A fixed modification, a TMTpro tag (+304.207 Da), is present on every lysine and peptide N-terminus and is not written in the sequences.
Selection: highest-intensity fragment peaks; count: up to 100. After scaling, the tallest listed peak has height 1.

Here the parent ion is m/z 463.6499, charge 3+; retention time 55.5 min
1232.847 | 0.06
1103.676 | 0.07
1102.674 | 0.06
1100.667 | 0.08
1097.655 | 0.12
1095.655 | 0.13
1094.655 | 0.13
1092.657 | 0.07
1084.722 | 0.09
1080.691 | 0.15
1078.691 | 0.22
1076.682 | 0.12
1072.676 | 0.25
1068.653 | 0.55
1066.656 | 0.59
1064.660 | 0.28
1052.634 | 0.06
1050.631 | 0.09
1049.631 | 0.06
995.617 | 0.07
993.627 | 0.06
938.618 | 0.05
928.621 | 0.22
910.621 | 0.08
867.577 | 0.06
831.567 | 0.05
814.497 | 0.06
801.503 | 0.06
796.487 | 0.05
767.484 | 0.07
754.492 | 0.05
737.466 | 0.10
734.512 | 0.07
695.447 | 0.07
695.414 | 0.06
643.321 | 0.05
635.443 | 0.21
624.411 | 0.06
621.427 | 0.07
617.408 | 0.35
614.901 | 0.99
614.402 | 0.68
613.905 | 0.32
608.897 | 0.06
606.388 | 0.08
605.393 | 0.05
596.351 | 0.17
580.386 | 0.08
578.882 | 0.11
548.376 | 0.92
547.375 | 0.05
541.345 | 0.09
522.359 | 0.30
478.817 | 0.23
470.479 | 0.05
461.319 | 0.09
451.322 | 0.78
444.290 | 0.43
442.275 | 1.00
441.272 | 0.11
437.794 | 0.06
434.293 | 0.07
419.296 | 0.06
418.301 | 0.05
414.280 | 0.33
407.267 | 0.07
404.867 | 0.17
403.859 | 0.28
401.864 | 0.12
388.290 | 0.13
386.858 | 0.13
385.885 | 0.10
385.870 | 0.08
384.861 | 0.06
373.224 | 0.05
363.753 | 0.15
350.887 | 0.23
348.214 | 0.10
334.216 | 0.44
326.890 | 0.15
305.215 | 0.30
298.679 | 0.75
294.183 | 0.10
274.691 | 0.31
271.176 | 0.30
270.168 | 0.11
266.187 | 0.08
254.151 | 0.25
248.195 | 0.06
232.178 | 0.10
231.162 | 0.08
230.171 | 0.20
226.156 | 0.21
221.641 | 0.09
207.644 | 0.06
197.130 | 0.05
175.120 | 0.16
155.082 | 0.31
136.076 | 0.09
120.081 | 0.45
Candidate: RPPVLAK
Confidence: very likely
Next best: nothing close
Modifications: only the fixed ones; Elemental formula: C52[13C]14H115N13[15N]4O14; Calculated monoisotopic mass: 1387.9161 Da; Explained intensity: 16%; Cleavages seen: 6 of 6; From protein: Transcription factor Gibbin (Ahdc1, Q6PAL7); Protein positions: 73-79; Order not fixed by the main ion series: none
Peak labels: 451.322 y1 | 522.359 y2 | 635.443 y3 | 734.512 y4 | 831.567 y5 | 928.621 y6 | 461.319 b1 | 231.162 b1^2 | 754.492 b4 | 867.577 b5 | 434.293 b5^2 | 938.618 b6 | 541.345 b2-17 | 271.176 b2-17^2 | 737.466 b4-17 | 910.621 a6 | 305.215 whole tag

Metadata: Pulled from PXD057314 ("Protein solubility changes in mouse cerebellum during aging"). organism=Mus musculus. Recorded for this sample: run type: fraction series; material: cerebellum; fraction: 20. Enzyme: trypsin. Instrument: Orbitrap Exploris 480, HCD.